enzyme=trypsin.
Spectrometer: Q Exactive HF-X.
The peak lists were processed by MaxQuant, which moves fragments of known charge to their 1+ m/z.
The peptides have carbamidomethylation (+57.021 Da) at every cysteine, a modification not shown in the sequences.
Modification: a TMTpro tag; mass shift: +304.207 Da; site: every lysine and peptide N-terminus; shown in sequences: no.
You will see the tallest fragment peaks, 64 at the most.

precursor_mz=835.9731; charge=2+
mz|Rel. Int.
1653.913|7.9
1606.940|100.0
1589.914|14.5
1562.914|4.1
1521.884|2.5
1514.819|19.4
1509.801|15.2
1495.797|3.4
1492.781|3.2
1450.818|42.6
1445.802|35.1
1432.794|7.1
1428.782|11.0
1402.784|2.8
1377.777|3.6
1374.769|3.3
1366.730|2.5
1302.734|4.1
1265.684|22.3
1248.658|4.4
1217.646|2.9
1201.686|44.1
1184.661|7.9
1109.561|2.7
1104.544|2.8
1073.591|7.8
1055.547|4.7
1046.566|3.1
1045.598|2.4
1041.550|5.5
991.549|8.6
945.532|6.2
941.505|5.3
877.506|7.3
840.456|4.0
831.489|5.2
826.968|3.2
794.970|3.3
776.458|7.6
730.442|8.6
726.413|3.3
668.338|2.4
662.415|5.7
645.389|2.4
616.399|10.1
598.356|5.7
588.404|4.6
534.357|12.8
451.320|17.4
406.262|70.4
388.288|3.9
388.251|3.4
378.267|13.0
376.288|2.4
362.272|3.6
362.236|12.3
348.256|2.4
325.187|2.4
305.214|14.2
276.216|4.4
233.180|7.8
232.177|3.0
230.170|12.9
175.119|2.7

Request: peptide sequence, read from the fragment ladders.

Precursor at m/z 835.9731 and 2+, hence neutral mass 1669.932 Da.

Stepping through the y ions from the C-terminus, beginning from water plus a proton (19.018):
y1 451.320: +432.302 = K(+304.21)
y2 598.356: +147.036 = M(+15.99)
y3 726.413: +128.057 = Q
y4 840.456: +114.043 = N
y5 941.505: +101.049 = T
y6 1055.547: +114.042 = N
y8 1265.684: +210.137 = perhaps L/I + P (order unknown)
Last y ion to whole peptide (MH+): 405.25 = T with the terminal +304.21

Starting from a proton (1.007), the b series reads from the N-terminus:
b1 406.262: +405.255 = T with the terminal +304.21
b3 616.399: +210.137 = perhaps L/I + P (order unknown)
b4 730.442: +114.043 = N
b5 831.489: +101.047 = T
b6 945.532: +114.043 = N
b7 1073.591: +128.059 = Q
What is left from the last b ion to MH+ less water: 579.34 = perhaps K(+304.21) + M(+15.99) (order unknown)

The steps fix T[gap 210.137]NTNQM[Oxidation]K, where a mass stands for residues that they leave open.

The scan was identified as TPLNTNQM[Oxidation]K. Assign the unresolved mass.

PL weighs 210.137, for the gap of 210.137.
The peptide's calculated mass is 1669.932 Da.

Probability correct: 99%
Marked peaks: 305.214 (tag ion) | 325.187 (PLN internal) | 378.267 (a1) | 406.262 (b1) | 451.320 (y1) | 534.357 (y2-CH4SO) | 588.404 (a3) | 598.356 (y2) | 616.399 (b3) | 662.415 (y3-CH4SO) | 668.338 (PLNTNQ internal) | 726.413 (y3) | 730.442 (b4) | 776.458 (y4-CH4SO) | 826.968 (precursor-H2O²⁺) | 831.489 (b5) | 840.456 (y4) | 877.506 (y5-CH4SO) | 941.505 (y5) | 945.532 (b6) | 991.549 (y6-CH4SO) | 1045.598 (a7) | 1055.547 (y6) | 1073.591 (b7) | 1201.686 (y8-CH4SO) | 1248.658 (y8-NH3) | 1265.684 (y8)